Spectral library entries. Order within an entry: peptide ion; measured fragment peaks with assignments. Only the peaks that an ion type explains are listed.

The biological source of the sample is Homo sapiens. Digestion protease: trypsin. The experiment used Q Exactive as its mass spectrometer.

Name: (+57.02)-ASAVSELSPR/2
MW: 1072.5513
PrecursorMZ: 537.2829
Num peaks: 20
101.071 999 a1
158.093 68 y1-NH3
175.119 263 y1
188.103 157 a2
198.087 454 b2-H2O
216.099 262 b2
217.082 48 SE internal
255.145 235 y2-NH3
258.143 79 SAV internal
269.124 450 b3-H2O
272.167 152 y2
287.134 167 b3
342.174 58 y3-NH3
472.287 303 y4
601.332 154 y5
688.361 872 y6
787.422 540 y7
858.466 717 y8
927.480 54 y9-H2O
945.495 365 y9
ID confidence: fairly confident

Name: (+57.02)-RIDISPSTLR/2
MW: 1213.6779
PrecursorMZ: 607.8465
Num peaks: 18
112.087 155 immonium R-NH3
158.093 128 y1-NH3
175.119 999 y1
214.130 85 b1
271.176 124 y2-NH3
288.202 133 y2
442.239 399 b3
555.323 90 b4
573.336 96 y5
598.836 156 p-H2O^2+
599.336 159 p-NH3^2+
642.357 212 b5
660.369 167 y6
773.452 459 y7
888.476 231 y8
927.488 171 b8
1001.572 160 y9
1040.583 93 b9
ID confidence: fairly confident

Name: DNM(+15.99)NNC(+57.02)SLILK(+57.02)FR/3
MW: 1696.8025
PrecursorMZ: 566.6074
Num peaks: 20
104.053 130 immonium M
120.081 173 immonium F
173.128 71 SL-CO internal
175.117 358 y1
201.123 97 SL internal
213.050 74 b2-NH3
229.093 59 NN internal
230.077 153 b2
275.080 63 NC(+57.02) internal
310.698 164 y4^2+
313.113 75 b3-CH4SO
322.187 341 y2
367.239 77 y5^2+
377.113 63 b3
507.295 559 y3
620.387 999 y4
733.470 658 y5
846.561 174 y6
933.582 199 y7
1093.604 59 y8
ID confidence: fairly confident

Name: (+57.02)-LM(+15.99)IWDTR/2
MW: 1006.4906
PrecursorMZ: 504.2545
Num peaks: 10
143.118 999 a1
158.092 65 y1-NH3
171.112 138 b1
175.119 178 y1
276.164 651 y2
318.147 82 b2
577.271 109 y4
690.356 243 y5
773.392 156 y6-CH4SO
837.385 49 y6
ID confidence: fairly confident